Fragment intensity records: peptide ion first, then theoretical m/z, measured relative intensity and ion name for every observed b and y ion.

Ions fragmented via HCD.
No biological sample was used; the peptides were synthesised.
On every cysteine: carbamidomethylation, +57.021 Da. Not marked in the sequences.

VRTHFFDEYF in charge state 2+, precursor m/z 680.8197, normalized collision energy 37
166.086 (25%)[y1]  256.177 (8%)[b2]  321.180 (27%)[b5++]  329.150 (17%)[y2]  357.224 (5%)[b3]  394.714 (10%)[b6++]  452.227 (100%)[b7++]  494.283 (70%)[b4]  516.749 (15%)[b8++]  641.352 (27%)[b5]
788.420 (8%)[b6]  903.447 (67%)[b7]  1032.490 (30%)[b8]  1195.553 (2%)[b9]

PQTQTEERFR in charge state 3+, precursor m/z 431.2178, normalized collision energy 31
175.119 (7%)[y1]  226.119 (14%)[b2]  239.648 (4%)[y3++]  304.169 (17%)[y4++]  322.187 (3%)[y2]  327.166 (2%)[b3]  419.214 (5%)[y6++]  478.288 (2%)[y3]  483.244 (9%)[y7++]  533.767 (100%)[y8++]
559.267 (1%)[b9++]  597.797 (79%)[y9++]  607.331 (1%)[y4]  837.421 (2%)[y6]

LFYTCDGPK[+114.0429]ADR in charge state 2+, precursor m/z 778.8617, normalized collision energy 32
175.119 (18%)[y1]  261.160 (55%)[b2]  290.146 (8%)[y2]  361.183 (16%)[y3]  379.201 (3%)[y6++]  424.223 (8%)[b3]  516.730 (11%)[y8++]  525.271 (3%)[b4]  567.254 (9%)[y9++]  603.321 (3%)[y4]
648.786 (6%)[y10++]  700.374 (24%)[y5]  757.395 (100%)[y6]  872.422 (47%)[y7]  1032.453 (68%)[y8]  1133.500 (80%)[y9]  1296.564 (56%)[y10]  1443.632 (5%)[y11]

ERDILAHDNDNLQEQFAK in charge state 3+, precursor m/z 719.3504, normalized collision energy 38
147.113 (40%)[y1]  218.150 (33%)[y2]  286.151 (4%)[b2]  365.218 (22%)[y3]  401.178 (23%)[b3]  418.225 (10%)[b7++]  475.738 (32%)[b8++]  493.277 (8%)[y4]  514.262 (20%)[b4]  532.760 (13%)[b9++]
590.273 (30%)[b10++]  622.320 (14%)[y5]  627.346 (45%)[b5]  647.295 (78%)[b11++]  698.383 (100%)[b6]  703.837 (32%)[b12++]  750.378 (12%)[y6]  767.866 (17%)[b13++]  832.387 (14%)[b14++]  835.442 (16%)[b7]
863.462 (4%)[y7]  896.416 (3%)[b15++]  950.469 (12%)[b8]  977.505 (3%)[y8]  1179.539 (9%)[b10]

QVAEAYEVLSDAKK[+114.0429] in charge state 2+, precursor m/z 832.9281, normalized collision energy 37
228.134 (54%)[b2]  261.156 (49%)[y1]  299.171 (29%)[b3]  389.251 (100%)[y2]  428.214 (12%)[b4]  460.288 (79%)[y3]  499.251 (7%)[b5]  575.315 (43%)[y4]  662.347 (84%)[y5]  775.431 (71%)[y6]
874.499 (47%)[y7]  1003.542 (46%)[y8]  1166.605 (33%)[y9]  1237.642 (20%)[y10]  1366.685 (8%)[y11]  1437.722 (23%)[y12]

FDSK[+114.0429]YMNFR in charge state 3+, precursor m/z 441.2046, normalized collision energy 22
175.119 (13%)[y1]  263.103 (30%)[b2]  284.139 (4%)[y4++]  296.640 (8%)[b4++]  322.187 (20%)[y2]  365.671 (9%)[y5++]  436.230 (100%)[y3]  486.740 (7%)[y6++]  530.256 (53%)[y7++]  567.271 (65%)[y4]
587.769 (25%)[y8++]  592.273 (8%)[b4]  730.334 (37%)[y5]  755.336 (19%)[b5]

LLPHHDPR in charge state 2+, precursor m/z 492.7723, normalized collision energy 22
227.175 (2%)[b2]  272.172 (100%)[y2]  379.688 (27%)[y6++]  461.287 (1%)[b4]  524.258 (2%)[y4]  713.373 (71%)[b6]  758.369 (6%)[y6]

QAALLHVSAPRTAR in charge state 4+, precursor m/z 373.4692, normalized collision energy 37
175.119 (22%)[y1]  200.103 (1%)[b2]  246.156 (4%)[y2]  252.156 (4%)[y4++]  300.682 (9%)[y5++]  332.190 (42%)[y9+++]  336.201 (8%)[y6++]  347.204 (10%)[y3]  367.221 (6%)[b7++]  369.884 (2%)[y10+++]
379.717 (59%)[y7++]  429.251 (100%)[y8++]  497.781 (48%)[y9++]  554.323 (20%)[y10++]  600.358 (3%)[y5]  610.865 (2%)[y11++]  671.395 (2%)[y6]  758.427 (10%)[y7]  857.495 (5%)[y8]

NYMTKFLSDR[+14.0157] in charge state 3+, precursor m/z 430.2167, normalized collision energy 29
189.135 (27%)[y1]  196.100 (3%)[y3++]  252.642 (1%)[y4++]  278.114 (9%)[b2]  304.162 (9%)[y2]  390.224 (27%)[y6++]  391.194 (74%)[y3]  409.154 (3%)[b3]  440.748 (38%)[y7++]  504.278 (53%)[y4]
506.268 (35%)[y8++]  587.800 (9%)[y9++]  651.346 (100%)[y5]  779.441 (19%)[y6]  785.365 (1%)[b6]  880.489 (14%)[y7]

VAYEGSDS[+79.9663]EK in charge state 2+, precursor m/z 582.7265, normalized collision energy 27
147.113 (4%)[y1]  171.113 (60%)[b2]  276.155 (4%)[y2]  334.176 (19%)[b3]  443.154 (4%)[y3]  463.219 (10%)[b4]  497.674 (48%)[y8++]  520.240 (2%)[b5]  533.192 (4%)[y9++]  558.181 (2%)[y4]
645.213 (7%)[y5]  702.234 (80%)[y6]  831.277 (36%)[y7]  994.340 (100%)[y8]  1065.377 (42%)[y9]

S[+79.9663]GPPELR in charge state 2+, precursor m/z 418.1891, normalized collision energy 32
175.119 (8%)[y1]  257.653 (3%)[y4++]  288.203 (22%)[y2]  306.179 (16%)[y5++]  417.246 (2%)[y3]  514.298 (100%)[y4]  668.373 (5%)[y6]

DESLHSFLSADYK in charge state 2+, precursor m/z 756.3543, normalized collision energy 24
147.113 (17%)[y1]  245.077 (11%)[b2]  310.176 (100%)[y2]  332.109 (20%)[b3]  425.203 (8%)[y3]  445.193 (2%)[b4]  496.240 (6%)[y4]  534.261 (35%)[y9++]  582.252 (36%)[b5]  583.272 (20%)[y5]
590.803 (10%)[y10++]  601.770 (3%)[b11++]  634.320 (38%)[y11++]  669.284 (14%)[b6]  696.356 (11%)[y6]  698.841 (31%)[y12++]  816.352 (9%)[b7]  843.425 (19%)[y7]  929.436 (16%)[b8]  930.457 (64%)[y8]
1016.468 (5%)[b9]  1067.516 (43%)[y9]  1087.505 (6%)[b10]  1180.600 (4%)[y10]  1202.532 (66%)[b11]  1267.632 (6%)[y11]  1365.596 (12%)[b12]

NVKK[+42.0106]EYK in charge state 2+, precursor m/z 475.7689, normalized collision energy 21
147.113 (18%)[y1]  214.119 (41%)[b2]  310.176 (77%)[y2]  342.214 (2%)[b3]  369.213 (21%)[y5++]  418.747 (29%)[y6++]  439.219 (5%)[y3]  512.319 (5%)[b4]  609.324 (33%)[y4]  641.362 (66%)[b5]
737.419 (100%)[y5]  804.425 (16%)[b6]  836.488 (6%)[y6]